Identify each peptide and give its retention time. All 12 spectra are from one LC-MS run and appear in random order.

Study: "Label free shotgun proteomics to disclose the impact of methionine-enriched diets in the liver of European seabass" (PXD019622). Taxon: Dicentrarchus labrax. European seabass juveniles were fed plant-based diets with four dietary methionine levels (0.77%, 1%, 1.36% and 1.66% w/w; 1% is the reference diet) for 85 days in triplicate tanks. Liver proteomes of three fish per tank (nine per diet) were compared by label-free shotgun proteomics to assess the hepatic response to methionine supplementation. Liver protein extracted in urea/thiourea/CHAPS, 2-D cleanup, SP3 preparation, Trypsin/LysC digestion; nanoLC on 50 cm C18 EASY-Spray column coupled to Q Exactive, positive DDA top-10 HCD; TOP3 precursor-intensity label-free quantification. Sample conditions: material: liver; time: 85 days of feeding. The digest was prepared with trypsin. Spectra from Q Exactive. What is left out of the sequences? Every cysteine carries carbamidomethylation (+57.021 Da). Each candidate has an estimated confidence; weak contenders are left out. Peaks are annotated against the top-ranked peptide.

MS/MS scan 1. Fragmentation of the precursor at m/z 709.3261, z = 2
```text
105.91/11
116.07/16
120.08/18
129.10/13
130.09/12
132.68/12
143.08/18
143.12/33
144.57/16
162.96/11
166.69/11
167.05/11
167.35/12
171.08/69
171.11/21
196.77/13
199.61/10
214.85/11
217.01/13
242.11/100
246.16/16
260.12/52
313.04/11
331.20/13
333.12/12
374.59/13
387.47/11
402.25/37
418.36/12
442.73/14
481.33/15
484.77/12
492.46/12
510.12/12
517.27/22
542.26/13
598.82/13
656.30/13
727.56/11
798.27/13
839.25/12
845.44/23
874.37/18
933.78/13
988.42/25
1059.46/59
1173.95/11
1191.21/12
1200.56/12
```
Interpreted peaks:
* 542.26 = y4
* 656.30 = y5
* 874.37 = y7
* 988.42 = y8
* 1059.46 = y9
* 260.12 = b3
* 129.10 = y1-H2O
* 130.09 = y1-NH3
* 171.08 = b2-H2O
* 242.11 = b3-H2O
* 333.12 = int NSM
Best candidate: STAVANSMNYMTK
ID confidence: 99%
Could also be: none
Elution time: 48.3 minutes

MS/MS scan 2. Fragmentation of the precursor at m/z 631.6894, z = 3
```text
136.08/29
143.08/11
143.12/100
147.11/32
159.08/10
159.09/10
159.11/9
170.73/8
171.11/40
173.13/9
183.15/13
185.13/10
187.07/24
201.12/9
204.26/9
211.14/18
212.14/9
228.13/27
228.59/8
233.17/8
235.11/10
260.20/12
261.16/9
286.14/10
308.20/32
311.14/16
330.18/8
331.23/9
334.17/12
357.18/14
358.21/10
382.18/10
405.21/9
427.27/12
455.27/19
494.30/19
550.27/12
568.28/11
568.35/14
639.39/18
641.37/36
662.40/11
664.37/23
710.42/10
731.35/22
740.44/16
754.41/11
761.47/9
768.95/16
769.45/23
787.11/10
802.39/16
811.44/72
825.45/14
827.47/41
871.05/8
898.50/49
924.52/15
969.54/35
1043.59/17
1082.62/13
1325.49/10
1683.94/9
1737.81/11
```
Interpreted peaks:
* 147.11 = y1
* 260.20 = y2
* 331.23 = y3
* 494.30 = y4
* 641.37 = y5
* 740.44 = y6
* 827.47 = y7
* 898.50 = y8
* 969.54 = y9
* 1082.62 = y10
* 768.95 = y14(2+)
* 171.11 = b2
* 228.13 = b3
* 357.18 = b4
* 664.37 = b7
* 811.44 = b8
* 924.52 = b9
* 143.12 = a2
* 143.08 = int AA
* 159.08 = int AS
* 183.15 = int PL-CO
* 185.13 = int LA
* 187.07 = int GE
* 211.14 = int PL
* 233.17 = int LF-CO
* 235.11 = int YA
* 261.16 = int LF
* 286.14 = int VGE
* 308.20 = int PPL
* 311.14 = int FY
* 334.17 = int SVF
* 358.21 = int PLF
* 382.18 = int FYA
* 405.21 = int ASVF
* 455.27 = int PPLF
* 568.35 = int PPLFL
* 639.39 = int PPLFLA
* 136.08 = Imm-Y
* 769.45 = y14(2+) 13C
Best candidate: AVGEPPLFLAASVFYAIK
ID confidence: 99%
Could also be: none
Elution time: 149.2 minutes

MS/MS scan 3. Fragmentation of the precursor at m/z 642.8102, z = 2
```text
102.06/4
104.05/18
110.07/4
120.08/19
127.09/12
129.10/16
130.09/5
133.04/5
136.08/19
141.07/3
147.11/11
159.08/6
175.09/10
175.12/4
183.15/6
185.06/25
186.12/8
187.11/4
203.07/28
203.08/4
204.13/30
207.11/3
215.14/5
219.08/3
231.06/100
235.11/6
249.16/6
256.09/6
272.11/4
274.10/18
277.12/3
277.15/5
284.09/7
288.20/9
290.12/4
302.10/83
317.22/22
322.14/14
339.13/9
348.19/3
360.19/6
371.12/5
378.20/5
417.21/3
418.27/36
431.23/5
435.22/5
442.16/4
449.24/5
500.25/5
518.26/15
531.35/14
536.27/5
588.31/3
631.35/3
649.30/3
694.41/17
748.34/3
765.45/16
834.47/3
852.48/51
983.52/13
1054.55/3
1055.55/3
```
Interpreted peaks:
* 147.11 = y1
* 204.13 = y2
* 317.22 = y3
* 418.27 = y4
* 531.35 = y5
* 694.41 = y6
* 765.45 = y7
* 852.48 = y8
* 983.52 = y9
* 1054.55 = y10
* 231.06 = b2
* 302.10 = b3
* 129.10 = y1-H2O
* 130.09 = y1-NH3
* 186.12 = y2-H2O
* 187.11 = y2-NH3
* 834.47 = y8-H2O
* 284.09 = b3-H2O
* 203.07 = a2
* 274.10 = a3
* 141.07 = int SA-H2O
* 159.08 = int SA
* 175.09 = int AM-CO
* 203.08 = int AM
* 207.11 = int AY-CO
* 215.14 = int IT
* 219.08 = int MS
* 235.11 = int AY
* 249.16 = int YI-CO
* 272.11 = int AMS-H2O
* 277.15 = int YI
* 290.12 = int AMS
* 322.14 = int SAY
* 348.19 = int AYI
* 360.19 = int YIT-H2O
* 378.20 = int YIT
* 435.22 = int SAYI
* 449.24 = int AYIT
* 104.05 = Imm-M
* 136.08 = Imm-Y
* 1055.55 = y10 13C
Best candidate: DDAMSAYITLGK
ID confidence: 99%
Could also be: none
Elution time: 99.8 minutes

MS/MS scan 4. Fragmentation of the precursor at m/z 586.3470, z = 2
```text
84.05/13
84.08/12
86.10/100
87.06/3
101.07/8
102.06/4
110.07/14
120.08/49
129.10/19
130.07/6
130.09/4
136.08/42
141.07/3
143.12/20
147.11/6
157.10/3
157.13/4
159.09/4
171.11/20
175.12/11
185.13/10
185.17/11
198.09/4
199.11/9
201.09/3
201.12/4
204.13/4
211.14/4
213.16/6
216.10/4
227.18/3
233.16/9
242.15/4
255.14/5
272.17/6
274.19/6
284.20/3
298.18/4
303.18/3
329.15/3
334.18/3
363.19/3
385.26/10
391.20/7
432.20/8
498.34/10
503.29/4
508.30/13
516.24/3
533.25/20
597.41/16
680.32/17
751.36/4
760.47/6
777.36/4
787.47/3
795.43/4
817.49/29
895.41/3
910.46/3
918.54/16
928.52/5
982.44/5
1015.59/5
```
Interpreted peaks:
* 175.12 = y1
* 385.26 = y3
* 498.34 = y4
* 597.41 = y5
* 760.47 = y6
* 817.49 = y7
* 918.54 = y8
* 1015.59 = y9
* 508.30 = y9(2+)
* 157.10 = b2
* 129.10 = a2
* 171.11 = int PT-CO
* 185.17 = int VL-CO
* 199.11 = int PT
* 211.14 = int LP
* 213.16 = int VL
* 298.18 = int VPT
* 86.10 = Imm-L/I
* 136.08 = Imm-Y
Best candidate: GVPTGYVLPIR
ID confidence: 90%
Could also be: GVPTGYVLIPR, 5%
Elution time: 86.9 minutes

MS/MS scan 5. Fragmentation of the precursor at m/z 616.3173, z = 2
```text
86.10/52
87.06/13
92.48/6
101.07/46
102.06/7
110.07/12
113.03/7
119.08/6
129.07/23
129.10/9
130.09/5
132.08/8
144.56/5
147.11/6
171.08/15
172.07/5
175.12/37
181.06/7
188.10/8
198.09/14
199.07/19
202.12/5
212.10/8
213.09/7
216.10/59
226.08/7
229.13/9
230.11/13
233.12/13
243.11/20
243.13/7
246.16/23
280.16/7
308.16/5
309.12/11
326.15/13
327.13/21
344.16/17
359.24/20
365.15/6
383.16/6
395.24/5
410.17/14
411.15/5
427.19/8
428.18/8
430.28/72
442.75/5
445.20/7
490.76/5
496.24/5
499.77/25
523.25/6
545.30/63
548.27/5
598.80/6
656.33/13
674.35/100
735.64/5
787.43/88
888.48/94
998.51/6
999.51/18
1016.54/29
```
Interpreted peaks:
* 175.12 = y1
* 246.16 = y2
* 359.24 = y3
* 430.28 = y4
* 545.30 = y5
* 674.35 = y6
* 787.43 = y7
* 888.48 = y8
* 1016.54 = y9
* 216.10 = b2
* 344.16 = b3
* 445.20 = b4
* 229.13 = y2-NH3
* 656.33 = y6-H2O
* 999.51 = y9-NH3
* 499.77 = y9-H2O(2+)
* 198.09 = b2-H2O
* 199.07 = b2-NH3
* 326.15 = b3-H2O
* 327.13 = b3-NH3
* 427.19 = b4-H2O
* 428.18 = b4-NH3
* 188.10 = a2
* 202.12 = int QT-CO
* 212.10 = int QT-H2O
* 230.11 = int QT
* 243.11 = int NQ
* 243.13 = int LE
* 86.10 = Imm-L/I
* 87.06 = Imm-N
* 101.07 = Imm-Q
* 102.06 = Imm-E
Best candidate: TNQTLEDALAR
ID confidence: 99%
Could also be: none
Elution time: 56.5 minutes

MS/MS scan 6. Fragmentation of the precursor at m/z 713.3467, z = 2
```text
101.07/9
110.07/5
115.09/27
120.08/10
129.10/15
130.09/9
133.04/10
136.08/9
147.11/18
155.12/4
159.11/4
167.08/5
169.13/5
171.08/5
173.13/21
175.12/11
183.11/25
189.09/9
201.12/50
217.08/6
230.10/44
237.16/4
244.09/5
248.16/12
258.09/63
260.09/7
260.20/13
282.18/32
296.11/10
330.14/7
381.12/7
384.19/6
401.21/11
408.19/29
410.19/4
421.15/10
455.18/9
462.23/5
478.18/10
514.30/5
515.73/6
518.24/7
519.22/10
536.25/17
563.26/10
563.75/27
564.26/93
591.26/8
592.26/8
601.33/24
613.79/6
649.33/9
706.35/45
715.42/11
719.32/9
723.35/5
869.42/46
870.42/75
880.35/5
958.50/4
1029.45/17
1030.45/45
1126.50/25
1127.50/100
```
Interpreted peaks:
* 147.11 = y1
* 248.16 = y2
* 408.19 = y3
* 536.25 = y4
* 649.33 = y5
* 706.35 = y6
* 869.42 = y7
* 1029.45 = y8
* 1126.50 = y9
* 563.75 = y9(2+)
* 201.12 = b2
* 129.10 = y1-H2O
* 130.09 = y1-NH3
* 518.24 = y4-H2O
* 519.22 = y4-NH3
* 183.11 = b2-H2O
* 282.18 = b3-H2O
* 173.13 = a2
* 381.12 = int CYG
* 421.15 = int PCY
* 462.23 = int YGLQ
* 478.18 = int PCYG
* 591.26 = int PCYGL
* 719.32 = int PCYGLQ
* 101.07 = Imm-Q
* 133.04 = Imm-C(cam)
* 136.08 = Imm-Y
Best candidate: LSVPCYGLQCTK
ID confidence: 99%
Could also be: none
Elution time: 70.2 minutes

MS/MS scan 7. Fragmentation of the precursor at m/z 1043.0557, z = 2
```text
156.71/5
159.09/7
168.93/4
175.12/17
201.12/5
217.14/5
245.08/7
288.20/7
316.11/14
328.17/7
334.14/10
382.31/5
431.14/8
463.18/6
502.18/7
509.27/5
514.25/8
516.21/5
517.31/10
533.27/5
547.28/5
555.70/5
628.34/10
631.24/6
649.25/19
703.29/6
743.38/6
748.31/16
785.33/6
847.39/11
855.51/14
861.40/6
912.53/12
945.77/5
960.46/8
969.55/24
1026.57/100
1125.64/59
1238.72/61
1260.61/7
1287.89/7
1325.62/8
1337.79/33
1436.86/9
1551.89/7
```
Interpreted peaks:
* 175.12 = y1
* 288.20 = y2
* 517.31 = y5
* 855.51 = y9
* 912.53 = y10
* 969.55 = y11
* 1026.57 = y12
* 1125.64 = y13
* 1238.72 = y14
* 1337.79 = y15
* 1436.86 = y16
* 1551.89 = y17
* 334.14 = b3
* 463.18 = b4
* 649.25 = b6
* 748.31 = b7
* 847.39 = b8
* 960.46 = b9
* 516.21 = b5-H2O
* 631.24 = b6-H2O
* 201.12 = int LS
* 245.08 = int DE
* 316.11 = int ADE
* 431.14 = int DEAD
Best candidate: FADEADVVIVGGGPAGLSAAIR
ID confidence: 99%
Could also be: none
Elution time: 123.3 minutes

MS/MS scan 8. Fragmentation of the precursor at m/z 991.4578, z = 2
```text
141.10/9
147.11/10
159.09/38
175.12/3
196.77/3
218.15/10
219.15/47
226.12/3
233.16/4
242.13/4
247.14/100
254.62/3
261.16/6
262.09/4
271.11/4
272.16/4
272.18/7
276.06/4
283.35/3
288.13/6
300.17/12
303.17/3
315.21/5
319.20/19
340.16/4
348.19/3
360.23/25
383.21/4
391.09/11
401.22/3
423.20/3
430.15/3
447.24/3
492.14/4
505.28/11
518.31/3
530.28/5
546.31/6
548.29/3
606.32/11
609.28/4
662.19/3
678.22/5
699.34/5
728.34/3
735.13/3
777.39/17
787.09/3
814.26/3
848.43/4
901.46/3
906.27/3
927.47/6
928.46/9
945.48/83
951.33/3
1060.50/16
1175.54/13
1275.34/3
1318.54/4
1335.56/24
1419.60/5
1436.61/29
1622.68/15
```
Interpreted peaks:
* 147.11 = y1
* 218.15 = y2
* 319.20 = y3
* 505.28 = y4
* 606.32 = y5
* 777.39 = y7
* 848.43 = y8
* 945.48 = y9
* 1060.50 = y10
* 1175.54 = y11
* 1335.56 = y12
* 1436.61 = y13
* 1622.68 = y14
* 247.14 = b2
* 360.23 = b3
* 546.31 = b4
* 927.47 = y9-H2O
* 928.46 = y9-NH3
* 1318.54 = y12-NH3
* 219.15 = a2
* 518.31 = a4
* 226.12 = int PAG
* 233.16 = int FI-CO
* 261.16 = int FI
* 262.09 = int TC
* 272.18 = int IW-CO
* 276.06 = int CD
* 288.13 = int WT
* 300.17 = int IW
* 340.16 = int PAGN
* 383.21 = int IWT-H2O
* 391.09 = int CDD
* 401.22 = int IWT
* 447.24 = int FIW
* 492.14 = int TCDD
* 548.29 = int FIWT
* 159.09 = Imm-W
Best candidate: VFIWTCDDPAGNTWTAK
ID confidence: 99%
Could also be: none
Elution time: 114.0 minutes

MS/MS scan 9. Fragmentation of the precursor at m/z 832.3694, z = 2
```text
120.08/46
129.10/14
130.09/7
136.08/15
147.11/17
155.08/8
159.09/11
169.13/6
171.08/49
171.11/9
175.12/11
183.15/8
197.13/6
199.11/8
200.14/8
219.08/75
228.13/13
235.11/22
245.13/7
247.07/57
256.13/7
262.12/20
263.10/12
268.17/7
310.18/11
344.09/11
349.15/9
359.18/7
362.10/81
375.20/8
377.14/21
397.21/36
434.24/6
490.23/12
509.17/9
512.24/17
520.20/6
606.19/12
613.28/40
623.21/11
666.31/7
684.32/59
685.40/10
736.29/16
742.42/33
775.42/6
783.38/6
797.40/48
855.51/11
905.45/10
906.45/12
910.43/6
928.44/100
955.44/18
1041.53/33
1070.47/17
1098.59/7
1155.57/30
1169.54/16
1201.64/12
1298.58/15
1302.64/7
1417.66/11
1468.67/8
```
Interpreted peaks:
* 147.11 = y1
* 310.18 = y2
* 397.21 = y3
* 512.24 = y4
* 613.28 = y5
* 684.32 = y6
* 797.40 = y7
* 928.44 = y8
* 1041.53 = y9
* 1155.57 = y10
* 1302.64 = y11
* 1417.66 = y12
* 247.07 = b2
* 362.10 = b3
* 509.17 = b4
* 623.21 = b5
* 736.29 = b6
* 129.10 = y1-H2O
* 130.09 = y1-NH3
* 666.31 = y6-H2O
* 910.43 = y8-H2O
* 344.09 = b3-H2O
* 606.19 = b5-NH3
* 219.08 = a2
* 200.14 = int NI-CO
* 228.13 = int NI
* 235.11 = int DF-CO
* 245.13 = int IM
* 262.12 = int FN
* 263.10 = int DF
* 359.18 = int NIM
* 375.20 = int FNI
* 377.14 = int DFN
* 490.23 = int DFNI
* 120.08 = Imm-F
* 136.08 = Imm-Y
Best candidate: DMDFNIMLATDSYK
ID confidence: 99%
Could also be: none
Elution time: 133.8 minutes

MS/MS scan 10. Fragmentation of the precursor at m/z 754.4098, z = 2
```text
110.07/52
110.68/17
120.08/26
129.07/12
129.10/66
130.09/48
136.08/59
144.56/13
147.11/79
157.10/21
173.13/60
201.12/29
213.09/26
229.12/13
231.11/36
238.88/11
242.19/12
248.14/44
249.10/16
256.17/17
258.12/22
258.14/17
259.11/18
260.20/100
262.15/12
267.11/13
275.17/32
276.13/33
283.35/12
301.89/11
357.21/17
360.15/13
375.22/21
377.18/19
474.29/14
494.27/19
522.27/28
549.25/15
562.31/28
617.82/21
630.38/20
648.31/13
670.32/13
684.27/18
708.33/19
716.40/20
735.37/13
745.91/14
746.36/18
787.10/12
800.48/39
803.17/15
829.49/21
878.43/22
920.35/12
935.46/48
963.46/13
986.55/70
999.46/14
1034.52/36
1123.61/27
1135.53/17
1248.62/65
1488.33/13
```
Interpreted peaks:
* 147.11 = y1
* 260.20 = y2
* 375.22 = y3
* 474.29 = y4
* 630.38 = y6
* 800.48 = y8
* 986.55 = y10
* 1123.61 = y11
* 562.31 = y11(2+)
* 157.10 = b2
* 256.17 = b3
* 522.27 = b5
* 708.33 = b7
* 878.43 = b9
* 935.46 = b10
* 1034.52 = b11
* 1248.62 = b13
* 130.09 = y1-NH3
* 242.19 = y2-H2O
* 357.21 = y3-H2O
* 617.82 = y12-H2O(2+)
* 129.10 = a2
* 494.27 = a5
* 201.12 = int VE-CO
* 229.12 = int VE
* 249.10 = int EH-H2O
* 267.11 = int EH
* 110.07 = Imm-H
Best candidate: VGVEHGEGLGVVDLK
ID confidence: 99%
Could also be: none
Elution time: 62.4 minutes

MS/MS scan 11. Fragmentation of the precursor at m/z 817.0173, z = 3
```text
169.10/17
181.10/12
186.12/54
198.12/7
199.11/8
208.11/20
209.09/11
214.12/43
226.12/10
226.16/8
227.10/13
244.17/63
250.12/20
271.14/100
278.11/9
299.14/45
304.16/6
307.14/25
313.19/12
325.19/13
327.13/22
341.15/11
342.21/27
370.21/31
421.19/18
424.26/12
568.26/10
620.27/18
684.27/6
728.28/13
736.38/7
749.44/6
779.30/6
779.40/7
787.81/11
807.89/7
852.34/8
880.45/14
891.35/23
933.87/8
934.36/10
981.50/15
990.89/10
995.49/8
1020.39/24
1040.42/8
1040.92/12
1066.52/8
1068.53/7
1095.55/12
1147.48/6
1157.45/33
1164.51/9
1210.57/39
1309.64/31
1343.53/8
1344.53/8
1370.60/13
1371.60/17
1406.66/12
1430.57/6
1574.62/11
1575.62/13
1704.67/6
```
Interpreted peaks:
* 307.14 = y2
* 421.19 = y3
* 568.26 = y4
* 728.28 = y5
* 891.35 = y6
* 1020.39 = y7
* 1157.45 = y8
* 1343.53 = y9
* 1430.57 = y10
* 1574.62 = y12
* 787.81 = y12(2+)
* 852.34 = y13(2+)
* 933.87 = y14(2+)
* 990.89 = y15(2+)
* 1040.42 = y16(2+)
* 271.14 = b3
* 370.21 = b4
* 779.30 = y12-NH3(2+)
* 342.21 = a4
* 313.19 = int VNV
* 934.36 = y14(2+) 13C
* 1040.92 = y16(2+) 13C
* 1344.53 = y9 13C
* 1575.62 = y12 13C
Best candidate: GVNVVNYEGSSWHEYCFNCK
ID confidence: 99%
Could also be: none
Apparently also in the isolation window: QPPENAMQYLTDPK/2 at m/z 816.39, with b2 226.12, y2 244.17, y6 736.38, y8 995.49, y9 1066.52, y12 1406.66
Elution time: 83.5 minutes

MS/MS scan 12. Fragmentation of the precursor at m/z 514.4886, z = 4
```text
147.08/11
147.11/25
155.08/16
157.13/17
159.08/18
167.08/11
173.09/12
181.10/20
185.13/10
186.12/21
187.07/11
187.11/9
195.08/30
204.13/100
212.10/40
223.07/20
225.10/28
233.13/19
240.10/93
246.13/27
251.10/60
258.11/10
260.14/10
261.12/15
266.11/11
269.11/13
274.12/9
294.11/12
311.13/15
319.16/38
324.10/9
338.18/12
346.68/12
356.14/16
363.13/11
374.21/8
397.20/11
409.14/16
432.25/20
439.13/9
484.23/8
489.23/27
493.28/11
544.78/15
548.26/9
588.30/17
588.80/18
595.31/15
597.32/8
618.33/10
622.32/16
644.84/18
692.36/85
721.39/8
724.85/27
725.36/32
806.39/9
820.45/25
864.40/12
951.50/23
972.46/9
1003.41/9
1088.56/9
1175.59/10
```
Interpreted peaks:
* 147.11 = y1
* 204.13 = y2
* 319.16 = y3
* 432.25 = y4
* 595.31 = y5
* 692.36 = y6
* 346.68 = y6(2+)
* 820.45 = y7
* 951.50 = y8
* 1088.56 = y9
* 544.78 = y9(2+)
* 1175.59 = y10
* 588.30 = y10(2+)
* 644.84 = y11(2+)
* 724.85 = y12(2+)
* 806.39 = y13(2+)
* 258.11 = b2
* 186.12 = y2-H2O
* 187.11 = y2-NH3
* 240.10 = b2-H2O
* 311.13 = b3-H2O
* 159.08 = int AD-CO
* 187.07 = int AD
* 225.10 = int SH
* 233.13 = int PY-CO
* 246.13 = int CL-CO
* 260.14 = int MK
* 261.12 = int PY
* 269.11 = int HM
* 274.12 = int CL
* 324.10 = int YC
* 338.18 = int LSH
* 356.14 = int SHM
* 374.21 = int PYL
* 397.20 = int HMK
* 439.13 = int DYC
* 484.23 = int SHMK
* 489.23 = int PYLD
* 588.80 = y10(2+) 13C
* 725.36 = y12(2+) 13C
Best candidate: EQADYCLSHMKPYLDGK
ID confidence: 99%
Could also be: none
Elution time: 61.0 minutes